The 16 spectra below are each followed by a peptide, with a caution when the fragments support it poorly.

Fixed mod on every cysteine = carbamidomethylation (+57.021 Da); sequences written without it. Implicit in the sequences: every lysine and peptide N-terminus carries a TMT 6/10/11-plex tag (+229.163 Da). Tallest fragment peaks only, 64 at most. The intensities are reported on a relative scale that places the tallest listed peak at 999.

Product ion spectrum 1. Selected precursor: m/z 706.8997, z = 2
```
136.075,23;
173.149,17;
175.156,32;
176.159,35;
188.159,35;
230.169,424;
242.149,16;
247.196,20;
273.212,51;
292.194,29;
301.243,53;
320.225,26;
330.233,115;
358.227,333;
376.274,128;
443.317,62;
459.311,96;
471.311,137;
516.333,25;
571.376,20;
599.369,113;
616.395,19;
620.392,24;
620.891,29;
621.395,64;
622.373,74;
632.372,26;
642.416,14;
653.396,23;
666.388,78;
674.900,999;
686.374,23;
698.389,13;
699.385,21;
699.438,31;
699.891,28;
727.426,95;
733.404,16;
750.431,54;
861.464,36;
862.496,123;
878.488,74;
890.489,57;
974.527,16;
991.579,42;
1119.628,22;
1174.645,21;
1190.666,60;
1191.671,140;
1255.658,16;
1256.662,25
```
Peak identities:
y1	376.274
y3	686.374
b1	358.227
b2	471.311
b3	599.369
b4	727.426
b5	890.489
y2-CH4SO	459.311
y3-CH4SO	622.373
y4-CH4SO	750.431
y5-CH4SO	878.488
y6-CH4SO	991.579
a1	330.233
a2	443.317
a3	571.376
a5	862.496
prec-CH4SO(2+)	674.900
prec-NH3(2+)	698.389
Imm-Y	136.075
intact tag	230.169
Candidate: QIQQYM[Oxidation]K - confident, 99%
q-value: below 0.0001 | Measured neutral mass: 1411.785 Da

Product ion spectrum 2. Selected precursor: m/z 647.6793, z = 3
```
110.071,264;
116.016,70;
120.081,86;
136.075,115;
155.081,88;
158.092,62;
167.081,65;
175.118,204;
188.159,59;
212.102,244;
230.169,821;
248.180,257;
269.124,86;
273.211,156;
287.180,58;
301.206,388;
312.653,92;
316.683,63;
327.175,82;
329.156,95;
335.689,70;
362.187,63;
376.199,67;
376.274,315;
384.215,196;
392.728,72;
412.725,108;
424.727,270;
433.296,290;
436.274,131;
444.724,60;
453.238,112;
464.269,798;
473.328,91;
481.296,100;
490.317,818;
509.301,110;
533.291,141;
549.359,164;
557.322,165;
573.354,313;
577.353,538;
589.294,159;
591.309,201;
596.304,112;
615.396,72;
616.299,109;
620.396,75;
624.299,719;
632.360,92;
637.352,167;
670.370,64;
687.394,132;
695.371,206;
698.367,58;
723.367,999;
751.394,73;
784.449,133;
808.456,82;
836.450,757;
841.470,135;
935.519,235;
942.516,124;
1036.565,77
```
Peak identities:
y1	376.274
y2	433.296
y3	490.317
y4	637.352
y5	751.394
y5(2+)	376.199
y6(2+)	424.727
y7(2+)	453.238
b1	301.206
b2	464.269
b3	624.299
b4	723.367
b5	836.450
b6	935.519
b7	1036.565
y4-CH4SO	573.354
y5-CH4SO	687.394
y6-CH4SO	784.449
y6-CH4SO(2+)	392.728
y7-CH4SO	841.470
y7-NH3(2+)	444.724
y8-CH4SO	942.516
a1	273.211
a2	436.274
a3	596.304
a4	695.371
a5	808.456
int GP	155.081
int PN	212.102
int GPN	269.124
Imm-Y	136.075
intact tag	230.169
Candidate: AYCVLVTGPNM[Oxidation]GGK - confident, 99%
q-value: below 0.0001 | Measured neutral mass: 1940.016 Da

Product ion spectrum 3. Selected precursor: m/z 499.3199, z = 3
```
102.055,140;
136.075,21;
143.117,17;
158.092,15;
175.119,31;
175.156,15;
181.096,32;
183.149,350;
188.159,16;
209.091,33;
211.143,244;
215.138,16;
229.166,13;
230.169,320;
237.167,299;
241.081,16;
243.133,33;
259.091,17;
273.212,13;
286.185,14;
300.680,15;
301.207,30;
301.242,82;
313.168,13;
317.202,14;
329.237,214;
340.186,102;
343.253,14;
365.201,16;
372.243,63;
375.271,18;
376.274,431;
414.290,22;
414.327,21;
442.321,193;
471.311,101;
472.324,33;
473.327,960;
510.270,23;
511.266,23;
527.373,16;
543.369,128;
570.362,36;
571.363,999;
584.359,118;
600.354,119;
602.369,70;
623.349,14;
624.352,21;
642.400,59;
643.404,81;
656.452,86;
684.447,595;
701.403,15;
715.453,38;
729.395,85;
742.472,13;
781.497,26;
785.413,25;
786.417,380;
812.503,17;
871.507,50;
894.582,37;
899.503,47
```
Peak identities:
y1	376.274
y2	473.327
y2(2+)	237.167
y3	602.369
y4	715.453
y5	812.503
y8(2+)	584.359
b1	329.237
b2	442.321
b3	571.363
b4	684.447
b5	781.497
b6	894.582
a1	301.242
a2	414.327
a3	543.369
a4	656.452
int IP-CO	183.149
int IP	211.143
int LE-CO	215.138
int LE	243.133
int EIP	340.186
Imm-E	102.055
intact tag	230.169
Candidate: VLEIPLEPK - confident, 99%
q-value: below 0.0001 | Measured neutral mass: 1494.938 Da

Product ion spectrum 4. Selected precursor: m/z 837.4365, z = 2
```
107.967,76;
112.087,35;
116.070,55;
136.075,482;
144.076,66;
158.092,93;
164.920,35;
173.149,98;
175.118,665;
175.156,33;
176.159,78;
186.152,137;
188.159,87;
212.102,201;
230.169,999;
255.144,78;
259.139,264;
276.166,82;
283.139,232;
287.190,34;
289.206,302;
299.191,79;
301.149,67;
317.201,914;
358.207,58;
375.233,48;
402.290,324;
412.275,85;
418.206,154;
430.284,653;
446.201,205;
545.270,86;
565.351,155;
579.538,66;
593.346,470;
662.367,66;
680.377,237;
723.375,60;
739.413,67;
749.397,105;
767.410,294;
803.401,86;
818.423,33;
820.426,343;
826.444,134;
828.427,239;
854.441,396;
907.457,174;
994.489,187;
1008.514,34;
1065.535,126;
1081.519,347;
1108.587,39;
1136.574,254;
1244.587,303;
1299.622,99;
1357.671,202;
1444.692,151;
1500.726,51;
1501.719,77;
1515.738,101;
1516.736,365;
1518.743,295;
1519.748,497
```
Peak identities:
y1	175.118
y2	276.166
y3	375.233
y7	723.375
y8	820.426
y9	907.457
y10	994.489
y11	1081.519
y12	1244.587
y13	1357.671
b1	317.201
b2	430.284
b3	593.346
b4	680.377
b5	767.410
b6	854.441
b8	1008.514
b9	1065.535
b10	1136.574
y1-NH3	158.092
y2-NH3	259.139
y3-NH3	358.207
y8-NH3	803.401
b2-H2O	412.275
b4-H2O	662.367
b5-H2O	749.397
a1	289.206
a2	402.290
a3	565.351
a5	739.413
a6	826.444
prec-H2O(2+)	828.427
int PGG	212.102
int PGGA	283.139
int PGGAY	446.201
int PGGAYV	545.270
Imm-R-NH3	112.087
Imm-Y	136.075
intact tag	230.169
Candidate: SLYSSSPGGAYVTR - confident, 99%
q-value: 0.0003 | Measured neutral mass: 1672.858 Da

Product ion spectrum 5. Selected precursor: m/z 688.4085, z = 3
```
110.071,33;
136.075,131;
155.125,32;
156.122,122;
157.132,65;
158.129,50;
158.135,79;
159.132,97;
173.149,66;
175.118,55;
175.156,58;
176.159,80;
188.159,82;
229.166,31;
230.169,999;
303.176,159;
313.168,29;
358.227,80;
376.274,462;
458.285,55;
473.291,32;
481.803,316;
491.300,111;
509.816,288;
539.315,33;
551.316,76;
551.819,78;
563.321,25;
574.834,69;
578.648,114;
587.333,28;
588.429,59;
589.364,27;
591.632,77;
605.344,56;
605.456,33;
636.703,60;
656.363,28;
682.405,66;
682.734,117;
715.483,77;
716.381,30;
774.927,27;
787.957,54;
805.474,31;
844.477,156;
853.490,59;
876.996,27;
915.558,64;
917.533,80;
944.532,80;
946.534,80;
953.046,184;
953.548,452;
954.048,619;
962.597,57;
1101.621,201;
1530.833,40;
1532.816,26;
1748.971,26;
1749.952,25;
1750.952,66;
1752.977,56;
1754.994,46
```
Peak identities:
y1	376.274
y2	491.300
y3	605.344
y3(2+)	303.176
y4	962.597
y4(2+)	481.803
y5(2+)	539.315
y6(2+)	574.834
b1	358.227
b2	715.483
b4	915.558
b4(2+)	458.285
b6	1101.621
b6(2+)	551.316
b9(2+)	844.477
y2-H2O	473.291
y3-H2O	587.333
prec-H2O(3+)	682.405
prec-NH3(3+)	682.734
intact tag	230.169
b6(2+) 13C	551.819
Candidate: QKAEADKNDK - confident, 99%
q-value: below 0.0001 | Measured neutral mass: 2062.204 Da

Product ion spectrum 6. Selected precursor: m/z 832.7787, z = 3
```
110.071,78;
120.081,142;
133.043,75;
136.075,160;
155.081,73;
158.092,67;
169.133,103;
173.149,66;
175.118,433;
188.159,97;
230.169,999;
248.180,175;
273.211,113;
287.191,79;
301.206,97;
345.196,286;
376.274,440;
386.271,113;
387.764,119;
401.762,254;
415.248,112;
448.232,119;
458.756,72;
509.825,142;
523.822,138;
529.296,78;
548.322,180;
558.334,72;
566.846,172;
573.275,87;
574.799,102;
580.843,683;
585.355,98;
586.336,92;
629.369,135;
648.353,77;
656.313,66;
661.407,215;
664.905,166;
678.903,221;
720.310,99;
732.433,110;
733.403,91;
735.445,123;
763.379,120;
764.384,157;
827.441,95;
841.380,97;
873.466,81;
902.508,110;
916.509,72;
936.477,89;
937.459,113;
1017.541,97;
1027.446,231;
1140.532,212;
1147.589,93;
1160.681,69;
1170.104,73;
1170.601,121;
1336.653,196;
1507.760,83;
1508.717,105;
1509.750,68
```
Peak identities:
y1	175.118
y3	448.232
y6	841.380
y8	1027.446
y9	1140.532
y11	1336.653
b1	301.206
b4(2+)	401.762
b6(2+)	523.822
b7	1160.681
b7(2+)	580.843
b8(2+)	629.369
b9(2+)	678.903
b10(2+)	735.445
y1-NH3	158.092
y15-H2O(2+)	1017.541
a1	273.211
Imm-F	120.081
Imm-C(cam)	133.043
Imm-Y	136.075
intact tag	230.169
Candidate: AGSKPFNPVLGETYECIR - confident, 99%
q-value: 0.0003 | Measured neutral mass: 2495.314 Da

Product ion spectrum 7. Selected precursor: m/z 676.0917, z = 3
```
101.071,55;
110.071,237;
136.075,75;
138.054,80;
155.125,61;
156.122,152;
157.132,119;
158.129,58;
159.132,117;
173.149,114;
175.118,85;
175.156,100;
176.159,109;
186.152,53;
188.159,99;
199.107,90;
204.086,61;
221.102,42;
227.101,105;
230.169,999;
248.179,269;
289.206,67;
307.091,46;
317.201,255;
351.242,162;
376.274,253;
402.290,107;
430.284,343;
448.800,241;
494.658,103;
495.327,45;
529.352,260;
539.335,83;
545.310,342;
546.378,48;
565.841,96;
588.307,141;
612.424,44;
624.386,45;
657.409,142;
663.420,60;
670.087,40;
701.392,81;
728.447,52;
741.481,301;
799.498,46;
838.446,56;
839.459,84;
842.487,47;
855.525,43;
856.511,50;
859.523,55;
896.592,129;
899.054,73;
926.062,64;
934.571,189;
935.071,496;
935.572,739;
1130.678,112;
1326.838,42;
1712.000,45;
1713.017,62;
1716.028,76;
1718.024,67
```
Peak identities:
y1	376.274
y2	539.335
y3	896.592
y3(2+)	448.800
y6(2+)	741.481
y6(3+)	494.658
b1	317.201
b2	430.284
b3	545.310
b6	1130.678
b6(2+)	565.841
a1	289.206
a2	402.290
prec-H2O(3+)	670.087
Imm-Y	136.075
intact tag	230.169
Candidate: SIDLKDKYK - confident, 99%
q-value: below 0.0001 | Measured neutral mass: 2025.253 Da

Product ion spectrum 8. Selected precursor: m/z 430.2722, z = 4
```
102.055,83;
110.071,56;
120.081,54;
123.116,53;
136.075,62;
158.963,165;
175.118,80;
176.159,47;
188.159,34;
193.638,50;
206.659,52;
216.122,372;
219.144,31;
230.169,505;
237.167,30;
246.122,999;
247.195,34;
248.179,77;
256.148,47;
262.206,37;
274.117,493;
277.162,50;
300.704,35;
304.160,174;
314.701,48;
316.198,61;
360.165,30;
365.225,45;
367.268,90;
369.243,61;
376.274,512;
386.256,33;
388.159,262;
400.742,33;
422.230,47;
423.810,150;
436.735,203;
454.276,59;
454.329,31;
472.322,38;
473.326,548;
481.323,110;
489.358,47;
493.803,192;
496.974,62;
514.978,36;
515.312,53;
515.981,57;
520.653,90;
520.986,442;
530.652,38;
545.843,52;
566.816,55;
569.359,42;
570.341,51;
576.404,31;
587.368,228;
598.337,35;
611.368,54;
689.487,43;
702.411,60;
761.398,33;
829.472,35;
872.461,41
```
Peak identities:
y1	376.274
y2	489.358
y3(2+)	423.810
y4(2+)	481.323
y5(2+)	545.843
b1(2+)	193.638
b2	515.312
b3(2+)	314.701
b5	872.461
b5(2+)	436.735
y4-H2O(2+)	472.322
b3-NH3	611.368
Imm-E	102.055
intact tag	230.169
Candidate: REIEDKLK - likely, 65%; else RLEEDLKK - unlikely, 30%
Measured neutral mass: 1717.060 Da

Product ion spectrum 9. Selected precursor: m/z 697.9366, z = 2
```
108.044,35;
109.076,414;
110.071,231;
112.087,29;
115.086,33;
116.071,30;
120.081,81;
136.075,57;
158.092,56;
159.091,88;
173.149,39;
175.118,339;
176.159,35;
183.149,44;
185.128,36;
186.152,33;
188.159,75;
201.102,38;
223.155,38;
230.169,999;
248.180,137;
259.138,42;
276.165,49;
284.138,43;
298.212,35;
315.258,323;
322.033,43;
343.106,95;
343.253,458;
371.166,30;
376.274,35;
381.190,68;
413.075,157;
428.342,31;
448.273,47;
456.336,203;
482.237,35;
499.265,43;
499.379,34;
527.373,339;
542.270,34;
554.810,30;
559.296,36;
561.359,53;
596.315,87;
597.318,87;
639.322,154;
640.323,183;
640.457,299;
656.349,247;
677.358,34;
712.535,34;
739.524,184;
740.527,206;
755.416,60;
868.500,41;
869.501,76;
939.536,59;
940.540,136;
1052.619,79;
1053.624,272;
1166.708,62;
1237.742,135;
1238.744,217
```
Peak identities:
y1	175.118
y2	276.165
y4	559.296
y5	656.349
y6	755.416
y7	868.500
y8	939.536
y9	1052.619
b1	343.253
b2	456.336
b3	527.373
b4	640.457
b5	739.524
y1-NH3	158.092
y2-NH3	259.138
y4-NH3	542.270
y5-NH3	639.322
a1	315.258
a2	428.342
a3	499.379
int LA	185.128
int PW	284.138
int LAL	298.212
int PPW	381.190
int PPWT	482.237
Imm-R-NH3	112.087
Imm-W	159.091
intact tag	230.169
Candidate: ILALVPPWTR - confident, 99%
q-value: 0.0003 | Measured neutral mass: 1393.859 Da

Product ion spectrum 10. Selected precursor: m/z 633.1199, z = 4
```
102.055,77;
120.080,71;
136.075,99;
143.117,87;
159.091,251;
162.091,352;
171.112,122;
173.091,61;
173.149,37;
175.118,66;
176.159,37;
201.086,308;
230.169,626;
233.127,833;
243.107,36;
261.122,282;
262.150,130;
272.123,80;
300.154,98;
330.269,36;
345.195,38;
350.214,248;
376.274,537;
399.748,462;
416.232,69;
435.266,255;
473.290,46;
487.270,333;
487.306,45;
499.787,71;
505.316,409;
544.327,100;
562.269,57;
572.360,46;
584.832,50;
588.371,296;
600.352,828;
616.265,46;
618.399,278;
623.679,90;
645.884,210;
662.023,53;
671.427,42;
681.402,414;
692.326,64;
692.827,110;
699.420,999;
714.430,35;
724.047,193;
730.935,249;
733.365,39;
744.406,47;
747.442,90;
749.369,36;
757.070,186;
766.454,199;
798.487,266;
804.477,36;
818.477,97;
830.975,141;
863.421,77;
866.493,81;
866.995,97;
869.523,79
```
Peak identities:
y1	376.274
y2	505.316
y3	618.399
y4	747.442
y5	818.477
y6(2+)	588.371
y7(2+)	645.884
y8(2+)	681.402
y9(2+)	730.935
y10(2+)	766.454
y11(2+)	830.975
y12(2+)	866.493
b1	345.195
b2	416.232
b3	487.270
b4	600.352
b5	699.420
b6	798.487
b7	869.523
y2-H2O	487.306
a4	572.360
a5	671.427
int VA-CO	143.117
int VA	171.112
int AE-CO	173.091
int AE	201.086
int AEA	272.123
int VAE	300.154
int DK	473.290
int ADK	544.327
Imm-E	102.055
intact tag	230.169
y12(2+) 13C	866.995
Candidate: DAALVVAEAVADKAELEK - confident, 99%
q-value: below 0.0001 | Measured neutral mass: 2528.450 Da

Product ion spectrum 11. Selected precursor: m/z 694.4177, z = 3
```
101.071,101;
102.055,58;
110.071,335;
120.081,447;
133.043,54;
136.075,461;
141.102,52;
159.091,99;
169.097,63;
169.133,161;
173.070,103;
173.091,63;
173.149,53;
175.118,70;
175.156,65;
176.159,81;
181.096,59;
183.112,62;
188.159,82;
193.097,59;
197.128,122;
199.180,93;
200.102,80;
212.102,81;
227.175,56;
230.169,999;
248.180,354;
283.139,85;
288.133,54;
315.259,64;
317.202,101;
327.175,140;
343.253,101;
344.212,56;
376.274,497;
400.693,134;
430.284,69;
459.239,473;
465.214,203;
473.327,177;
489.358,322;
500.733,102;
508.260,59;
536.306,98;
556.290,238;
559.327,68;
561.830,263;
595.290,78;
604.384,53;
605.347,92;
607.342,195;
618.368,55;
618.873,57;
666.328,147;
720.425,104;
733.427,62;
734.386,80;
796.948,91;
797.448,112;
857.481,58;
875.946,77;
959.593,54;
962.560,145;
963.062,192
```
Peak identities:
y1	376.274
y2	489.358
y3	604.384
y4	733.427
y6	959.593
b1	317.202
b2	430.284
b6(2+)	561.830
b7(2+)	618.368
b10(2+)	796.948
Imm-E	102.055
Imm-Y	136.075
intact tag	230.169
b7(2+) 13C	618.873
b10(2+) 13C	797.448
Candidate: SLYGKDLIEDLK - confident, 99%
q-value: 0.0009 | Measured neutral mass: 2080.231 Da

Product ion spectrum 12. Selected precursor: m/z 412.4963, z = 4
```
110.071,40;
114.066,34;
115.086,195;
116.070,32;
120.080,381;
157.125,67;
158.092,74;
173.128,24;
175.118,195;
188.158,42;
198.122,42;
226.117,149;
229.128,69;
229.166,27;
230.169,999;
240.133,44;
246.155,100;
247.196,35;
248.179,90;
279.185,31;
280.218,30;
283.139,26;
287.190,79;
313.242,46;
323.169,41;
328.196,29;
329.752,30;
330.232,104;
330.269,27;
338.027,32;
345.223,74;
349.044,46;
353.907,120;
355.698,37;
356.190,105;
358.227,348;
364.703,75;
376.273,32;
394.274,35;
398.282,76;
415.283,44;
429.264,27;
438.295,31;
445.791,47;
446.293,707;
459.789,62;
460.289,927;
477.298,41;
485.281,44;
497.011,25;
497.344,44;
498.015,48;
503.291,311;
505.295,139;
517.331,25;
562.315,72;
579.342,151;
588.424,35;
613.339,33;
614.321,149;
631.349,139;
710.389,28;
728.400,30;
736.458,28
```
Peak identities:
y1	175.118
y2	246.155
y3	345.223
y5	503.291
y6	631.349
y7	728.400
y7(2+)	364.703
b1	287.190
b2	358.227
b3	505.295
b4	562.315
b5(2+)	460.289
y1-NH3	158.092
y2-NH3	229.128
y3-NH3	328.196
y5-H2O	485.281
y6-H2O	613.339
y6-NH3	614.321
y7-H2O	710.389
y7-H2O(2+)	355.698
y7-NH3(2+)	356.190
a2	330.232
a3	477.298
int PQ-CO	198.122
int PQ	226.117
int PQG	283.139
int GK	415.283
Imm-F	120.080
intact tag	230.169
Candidate: GAFGKPQGTVAR - confident, 99%
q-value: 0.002 | Measured neutral mass: 1645.956 Da

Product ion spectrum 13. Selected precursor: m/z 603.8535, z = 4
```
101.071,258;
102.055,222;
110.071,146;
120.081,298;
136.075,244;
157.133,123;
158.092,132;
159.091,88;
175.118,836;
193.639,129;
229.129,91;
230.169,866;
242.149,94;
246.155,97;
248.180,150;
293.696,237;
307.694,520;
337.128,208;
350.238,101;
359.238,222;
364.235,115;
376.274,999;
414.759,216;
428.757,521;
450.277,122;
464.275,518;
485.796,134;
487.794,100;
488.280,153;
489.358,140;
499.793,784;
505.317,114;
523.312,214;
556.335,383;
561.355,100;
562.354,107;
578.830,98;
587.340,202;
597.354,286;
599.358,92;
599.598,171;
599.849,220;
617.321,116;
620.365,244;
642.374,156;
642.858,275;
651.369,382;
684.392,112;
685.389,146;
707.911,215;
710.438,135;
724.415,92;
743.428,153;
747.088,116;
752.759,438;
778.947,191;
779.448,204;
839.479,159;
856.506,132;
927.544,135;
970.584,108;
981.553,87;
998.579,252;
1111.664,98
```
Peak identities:
y1	175.118
y2	246.155
y3	359.238
y4	488.280
y5	617.321
y6(2+)	487.794
y7(2+)	523.312
y8(2+)	587.340
y9(2+)	651.369
y10(2+)	707.911
y11(2+)	743.428
y12(2+)	778.947
b1(2+)	193.639
b3(2+)	307.694
b4(2+)	364.235
b5	856.506
b5(2+)	428.757
b6	927.544
b6(2+)	464.275
b7	998.579
b7(2+)	499.793
b8	1111.664
b8(2+)	556.335
b9(2+)	620.365
b10(2+)	684.392
b12(3+)	599.358
b13(3+)	642.374
b14(3+)	685.389
y1-NH3	158.092
y2-NH3	229.129
y8-NH3(2+)	578.830
y9-NH3(2+)	642.858
b3-NH3	597.354
b4-NH3	710.438
b5-NH3	839.479
b7-NH3	981.553
a7	970.584
prec-NH3(4+)	599.598
int LQ	242.149
Imm-Q	101.071
Imm-E	102.055
intact tag	230.169
prec-NH3(4+) 13C	599.849
y12(2+) 13C	779.448
Candidate: RVELEAALQQAKEELAR - confident, 99%
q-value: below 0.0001 | Measured neutral mass: 2411.385 Da

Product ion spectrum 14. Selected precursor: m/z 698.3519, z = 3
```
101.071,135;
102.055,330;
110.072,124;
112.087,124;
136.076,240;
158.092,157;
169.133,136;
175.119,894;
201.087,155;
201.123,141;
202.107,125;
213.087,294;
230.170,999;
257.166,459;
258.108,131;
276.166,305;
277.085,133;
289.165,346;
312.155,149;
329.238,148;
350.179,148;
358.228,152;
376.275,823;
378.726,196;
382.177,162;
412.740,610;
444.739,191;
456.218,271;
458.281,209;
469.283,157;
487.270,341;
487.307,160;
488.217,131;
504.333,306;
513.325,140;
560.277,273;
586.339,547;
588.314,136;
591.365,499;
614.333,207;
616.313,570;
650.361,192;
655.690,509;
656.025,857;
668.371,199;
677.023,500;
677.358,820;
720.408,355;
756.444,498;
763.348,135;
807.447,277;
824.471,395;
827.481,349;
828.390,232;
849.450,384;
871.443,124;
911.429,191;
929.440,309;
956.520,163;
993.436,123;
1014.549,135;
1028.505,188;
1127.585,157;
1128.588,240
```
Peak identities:
y1	175.119
y4(2+)	289.165
y7(2+)	444.739
b2	358.228
b3	487.270
b4	616.313
b5	763.348
b7	993.436
y1-NH3	158.092
y4-CH4SO	513.325
y4-CH4SO(2+)	257.166
y7-CH4SO	824.471
y7-NH3	871.443
y7-CH4SO(2+)	412.740
b6-CH4SO	828.390
b7-CH4SO	929.440
b8-CH4SO	1028.505
a4	588.314
prec-CH4SO(3+)	677.023
Imm-E	102.055
Imm-R-NH3	112.087
intact tag	230.170
prec-CH4SO(3+) 13C	677.358
Candidate: GAEEM[Oxidation]ETVIPVDVM[Oxidation]RR - confident, 99%
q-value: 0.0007 | Measured neutral mass: 2092.034 Da

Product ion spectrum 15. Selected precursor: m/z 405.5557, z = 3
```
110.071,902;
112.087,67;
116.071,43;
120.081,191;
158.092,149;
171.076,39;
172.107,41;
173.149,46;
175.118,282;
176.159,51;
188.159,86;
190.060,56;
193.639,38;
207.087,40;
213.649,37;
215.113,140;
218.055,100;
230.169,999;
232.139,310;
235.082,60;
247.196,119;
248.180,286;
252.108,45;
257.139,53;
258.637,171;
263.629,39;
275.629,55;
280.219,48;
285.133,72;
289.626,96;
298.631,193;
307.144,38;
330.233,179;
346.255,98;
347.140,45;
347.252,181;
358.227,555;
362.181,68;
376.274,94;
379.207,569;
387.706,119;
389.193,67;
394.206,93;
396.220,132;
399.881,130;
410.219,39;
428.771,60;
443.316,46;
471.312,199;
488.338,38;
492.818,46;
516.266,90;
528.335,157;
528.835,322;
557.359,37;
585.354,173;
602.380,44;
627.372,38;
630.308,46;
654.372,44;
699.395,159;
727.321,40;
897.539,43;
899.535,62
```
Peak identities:
y1	175.118
y2	232.139
y3	379.207
y4	516.266
y4(2+)	258.637
y5	630.308
b1	358.227
b2	471.312
b3	585.354
b4	699.395
y1-NH3	158.092
y2-NH3	215.113
y3-NH3	362.181
y5-NH3(2+)	307.144
y6-NH3	727.321
b5-NH3(2+)	410.219
a1	330.233
a2	443.316
a3	557.359
prec-NH3(3+)	399.881
int NH	252.108
int HF-CO	257.139
int HF	285.133
Imm-H	110.071
Imm-R-NH3	112.087
Imm-F	120.081
intact tag	230.169
Candidate: QLNNHFGR - confident, 99%
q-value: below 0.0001 | Measured neutral mass: 1213.645 Da

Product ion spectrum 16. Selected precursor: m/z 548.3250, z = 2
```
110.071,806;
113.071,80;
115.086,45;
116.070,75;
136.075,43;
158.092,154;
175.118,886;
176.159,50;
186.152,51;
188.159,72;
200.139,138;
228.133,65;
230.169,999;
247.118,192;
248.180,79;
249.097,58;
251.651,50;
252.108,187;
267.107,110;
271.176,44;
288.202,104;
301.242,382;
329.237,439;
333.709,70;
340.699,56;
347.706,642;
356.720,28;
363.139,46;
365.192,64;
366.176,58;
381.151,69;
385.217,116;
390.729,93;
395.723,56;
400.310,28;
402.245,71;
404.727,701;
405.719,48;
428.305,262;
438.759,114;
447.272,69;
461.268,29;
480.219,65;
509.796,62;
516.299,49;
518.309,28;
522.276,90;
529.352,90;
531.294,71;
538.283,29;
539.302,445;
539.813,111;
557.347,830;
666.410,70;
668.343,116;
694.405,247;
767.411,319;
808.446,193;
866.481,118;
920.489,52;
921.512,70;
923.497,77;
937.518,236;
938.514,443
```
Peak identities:
y1	175.118
y2	288.202
y3	402.245
y4	539.302
y5	668.343
y6	767.411
b1	329.237
b2	428.305
b3	557.347
b4	694.405
b4(2+)	347.706
b5	808.446
b5(2+)	404.727
b6(2+)	461.268
y1-NH3	158.092
y2-NH3	271.176
y3-NH3	385.217
y4-NH3	522.276
b5-H2O(2+)	395.723
a1	301.242
a2	400.310
a3	529.352
a4	666.410
prec-NH3(2+)	539.813
int NI-CO	200.139
int NI	228.133
int EH-H2O	249.097
int HN	252.108
int EH	267.107
int EHN-H2O	363.139
int HNI	365.192
int VEH	366.176
int EHN	381.151
int VEHN	480.219
Imm-H	110.071
intact tag	230.169
Candidate: VVEHNIR - confident, 99%
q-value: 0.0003 | Measured neutral mass: 1094.635 Da

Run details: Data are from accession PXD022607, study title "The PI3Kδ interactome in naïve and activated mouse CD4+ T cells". Material from Mus musculus was analysed. Digestion protease: trypsin. Spectra from Q Exactive Plus, fragmentation method HCD.